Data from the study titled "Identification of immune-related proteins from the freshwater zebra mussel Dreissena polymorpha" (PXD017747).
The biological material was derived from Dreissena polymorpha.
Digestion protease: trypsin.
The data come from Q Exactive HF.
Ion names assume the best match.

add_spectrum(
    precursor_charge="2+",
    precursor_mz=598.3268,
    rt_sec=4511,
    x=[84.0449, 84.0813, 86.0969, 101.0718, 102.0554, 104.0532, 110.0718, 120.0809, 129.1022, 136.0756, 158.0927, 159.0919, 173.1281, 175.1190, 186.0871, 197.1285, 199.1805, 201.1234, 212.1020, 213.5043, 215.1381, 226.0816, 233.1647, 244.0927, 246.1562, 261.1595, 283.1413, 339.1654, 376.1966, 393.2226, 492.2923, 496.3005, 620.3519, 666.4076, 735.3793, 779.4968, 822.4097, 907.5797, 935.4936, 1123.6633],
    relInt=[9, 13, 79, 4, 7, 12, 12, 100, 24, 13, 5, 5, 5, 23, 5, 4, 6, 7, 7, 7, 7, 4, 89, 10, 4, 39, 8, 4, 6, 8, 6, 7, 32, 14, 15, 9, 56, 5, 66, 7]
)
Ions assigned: immonium Q-NH3 84.0449 | immonium L/I 86.0969 | immonium Q 101.0718 | immonium F 120.0809 | y1-NH3+ 158.0927 | internal LS-CO 173.1281 | y1+ 175.1190 | internal LS 201.1234 | a2+ 233.1647 | internal DQ 244.0927 | y2+ 246.1562 | b2+ 261.1595 | y3-NH3+ 376.1966 | y3+ 393.2226 | y4+ 492.2923 | y5+ 620.3519 | y6+ 735.3793 | y7+ 822.4097 | y8+ 935.4936
Top hit: FLLSDQVFAR, confident, 99%
Modifications: none
Monoisotopic mass: 1194.6397 Da
Mass error: -0.6 ppm
Share of listed intensity explained: 76%
Bonds covered: 8 of 9
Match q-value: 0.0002
Organism: Dreissena polymorpha
Neutral mass: 1194.639 Da
Stretches of unproven order: F1-L2